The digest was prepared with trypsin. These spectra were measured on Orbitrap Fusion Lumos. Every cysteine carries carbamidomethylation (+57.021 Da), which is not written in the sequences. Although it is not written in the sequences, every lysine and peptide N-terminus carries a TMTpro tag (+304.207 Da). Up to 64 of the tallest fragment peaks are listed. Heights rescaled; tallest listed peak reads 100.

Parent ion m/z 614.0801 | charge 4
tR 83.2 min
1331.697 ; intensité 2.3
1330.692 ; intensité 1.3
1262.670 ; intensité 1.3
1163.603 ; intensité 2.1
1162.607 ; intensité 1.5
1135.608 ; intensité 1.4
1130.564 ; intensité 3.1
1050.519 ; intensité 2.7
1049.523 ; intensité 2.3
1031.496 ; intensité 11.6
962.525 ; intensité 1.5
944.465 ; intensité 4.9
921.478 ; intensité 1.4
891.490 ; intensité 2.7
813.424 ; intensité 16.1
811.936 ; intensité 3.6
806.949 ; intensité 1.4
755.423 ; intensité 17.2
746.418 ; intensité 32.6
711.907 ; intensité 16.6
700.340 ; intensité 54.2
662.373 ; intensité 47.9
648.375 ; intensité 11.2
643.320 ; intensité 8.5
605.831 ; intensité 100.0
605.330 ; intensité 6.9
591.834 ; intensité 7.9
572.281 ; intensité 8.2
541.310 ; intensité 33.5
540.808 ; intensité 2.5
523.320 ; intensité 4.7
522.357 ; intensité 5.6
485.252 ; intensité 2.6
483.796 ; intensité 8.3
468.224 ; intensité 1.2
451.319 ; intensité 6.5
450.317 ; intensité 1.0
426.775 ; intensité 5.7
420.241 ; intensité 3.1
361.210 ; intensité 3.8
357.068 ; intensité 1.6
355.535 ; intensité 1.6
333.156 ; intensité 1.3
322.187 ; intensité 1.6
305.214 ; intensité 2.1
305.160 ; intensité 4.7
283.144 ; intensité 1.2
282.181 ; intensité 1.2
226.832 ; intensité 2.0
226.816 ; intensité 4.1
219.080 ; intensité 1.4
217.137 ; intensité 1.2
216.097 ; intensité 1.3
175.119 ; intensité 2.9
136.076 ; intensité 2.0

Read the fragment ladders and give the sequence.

The precursor has m/z 614.0801 and charge 4+, which gives a neutral mass of 2452.291 Da.

y ladder as read from the C-terminus, with water plus a proton (19.018) as the base:
y1 175.119: +156.101 = R
y2 322.187: +147.068 = F
y3 485.252: +163.065 = Y
y4 572.281: +87.029 = S
y5 643.320: +71.039 = A
y6 700.340: +57.020 = G
y7 813.424: +113.084 = L/I
y8 944.465: +131.041 = M
y9 1031.496: +87.031 = S
y10 1130.564: +99.068 = V
From the last y ion to the intact peptide (MH+): 1322.73 = an unread stretch

Result: (1322.73 Da)VSMLGASYFR, incomplete where a mass is shown. I and L are not distinguished.

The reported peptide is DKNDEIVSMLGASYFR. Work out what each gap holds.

The gap of 1322.73 is (+304.21)-DK(+304.21)NDEI, calculated 1322.733.
Peptide mass: 2452.292 Da (calculated).

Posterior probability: 99%
Identified fragments: [(136.076, "imm. Y"), (175.119, "y1"), (216.097, "int. GAS"), (219.080, "int. SM"), (305.160, "y2-NH3"), (305.214, "cleaved tag"), (322.187, "y2"), (420.241, "b1"), (426.775, "b2++"), (468.224, "y3-NH3"), (483.796, "b3++"), (485.252, "y3"), (541.310, "b4++"), (572.281, "y4"), (605.831, "b5++"), (643.320, "y5"), (662.373, "b6++"), (700.340, "y6"), (711.907, "b7++"), (746.418, "b8-H2O++"), (755.423, "b8++"), (811.936, "b9-H2O++"), (813.424, "y7"), (944.465, "y8"), (1031.496, "y9"), (1130.564, "y10")]